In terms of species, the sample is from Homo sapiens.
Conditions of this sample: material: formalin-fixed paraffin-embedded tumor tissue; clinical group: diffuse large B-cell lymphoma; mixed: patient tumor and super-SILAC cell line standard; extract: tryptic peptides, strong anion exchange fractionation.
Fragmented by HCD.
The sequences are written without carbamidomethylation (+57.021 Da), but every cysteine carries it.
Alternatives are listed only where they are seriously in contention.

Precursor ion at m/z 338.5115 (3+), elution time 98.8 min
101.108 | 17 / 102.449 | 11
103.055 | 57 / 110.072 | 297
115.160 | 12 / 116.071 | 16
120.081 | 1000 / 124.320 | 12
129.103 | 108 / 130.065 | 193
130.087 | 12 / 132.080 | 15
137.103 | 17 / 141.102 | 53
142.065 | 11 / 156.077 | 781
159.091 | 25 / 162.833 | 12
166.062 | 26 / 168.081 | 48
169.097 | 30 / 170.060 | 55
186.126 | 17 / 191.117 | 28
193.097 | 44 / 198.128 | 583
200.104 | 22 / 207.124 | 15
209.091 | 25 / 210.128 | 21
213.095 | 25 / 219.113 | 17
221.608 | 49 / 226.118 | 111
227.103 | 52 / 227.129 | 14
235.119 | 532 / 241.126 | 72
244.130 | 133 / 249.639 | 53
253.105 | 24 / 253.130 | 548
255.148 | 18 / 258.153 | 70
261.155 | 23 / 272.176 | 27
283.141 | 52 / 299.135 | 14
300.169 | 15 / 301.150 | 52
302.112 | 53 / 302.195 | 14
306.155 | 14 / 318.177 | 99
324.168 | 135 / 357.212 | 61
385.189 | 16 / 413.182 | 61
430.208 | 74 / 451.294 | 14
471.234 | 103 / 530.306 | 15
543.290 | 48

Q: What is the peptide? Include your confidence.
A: KDWLFAPH
ID confidence: 0.99
Not ruled out: n/a

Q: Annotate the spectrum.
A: [(120.081, "imm(F)"), (156.077, "y1"), (253.130, "y2"), (235.119, "y2-H2O"), (110.072, "imm(H)"), (324.168, "y3"), (244.130, "b2"), (226.118, "b2-H2O"), (471.234, "y4"), (430.208, "b3"), (413.182, "b3-NH3"), (302.112, "int. DW"), (141.102, "int. AP-CO"), (227.103, "b2-NH3"), (543.290, "b4"), (169.097, "int. AP"), (191.117, "int. FA-CO"), (272.176, "int. WL-CO"), (159.091, "imm(W)"), (101.108, "a1"), (219.113, "int. FA"), (300.169, "int. WL"), (306.155, "y3-H2O")]